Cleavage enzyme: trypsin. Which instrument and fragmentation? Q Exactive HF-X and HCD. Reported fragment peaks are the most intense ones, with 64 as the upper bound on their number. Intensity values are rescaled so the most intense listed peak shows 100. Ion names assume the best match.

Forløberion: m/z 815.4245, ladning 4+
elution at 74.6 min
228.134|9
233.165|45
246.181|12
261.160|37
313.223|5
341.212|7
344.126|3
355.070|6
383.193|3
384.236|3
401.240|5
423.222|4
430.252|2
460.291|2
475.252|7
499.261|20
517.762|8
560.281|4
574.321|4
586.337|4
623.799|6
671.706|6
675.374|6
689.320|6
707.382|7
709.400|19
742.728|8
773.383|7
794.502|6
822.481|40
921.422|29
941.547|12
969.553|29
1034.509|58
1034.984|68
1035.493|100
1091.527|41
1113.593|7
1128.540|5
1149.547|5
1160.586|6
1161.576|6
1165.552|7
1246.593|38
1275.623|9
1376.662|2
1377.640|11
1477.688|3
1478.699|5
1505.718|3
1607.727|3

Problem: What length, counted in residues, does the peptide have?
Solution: 30 residues in total.

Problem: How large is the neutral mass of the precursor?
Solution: The m/z less the proton mass (1.00728), all multiplied by 4, is 3257.669 Da.

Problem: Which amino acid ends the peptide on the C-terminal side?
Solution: That is lysine (K).

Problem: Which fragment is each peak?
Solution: 246.18 -> y(2) +VK; 475.25 -> y(4) +ND; 574.32 -> y(5) +V; 675.37 -> y(6) +T; 1034.51 -> y(9) +PDF; 517.76 -> y(9)^2+; 1149.55 -> y(10) +D; 1246.59 -> y(11) +P; 623.80 -> y(11)^2+; 1377.64 -> y(12) +M; 689.32 -> y(12)^2+; 1505.72 -> y(13) +K; 228.13 -> b(3) +GGL; 384.24 -> b(4) +R; 499.26 -> b(5) +D; 709.40 -> b(7) +PL; 822.48 -> b(8) +I; 969.55 -> b(9) +F; 707.38 -> b(13)^2+; 941.55 -> b(18)^2+; 671.71 -> b(19)^3+ +M; 233.17 -> internal IF-CO; 261.16 -> internal IF; 344.13 -> internal MPD; 430.25 -> internal GIKM

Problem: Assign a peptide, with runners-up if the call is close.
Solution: GGLRDPLIFKNSDGLGIKMPDPDFTVNDVK
Conf.: 99%
Other possibilities: none in contention

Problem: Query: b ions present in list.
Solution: b3, b4, b5, b7, b8, b9, b13, b18 and b19.

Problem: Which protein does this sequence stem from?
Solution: Lysine-specific demethylase 2A (Kdm2a, P59997), residues 70 to 99.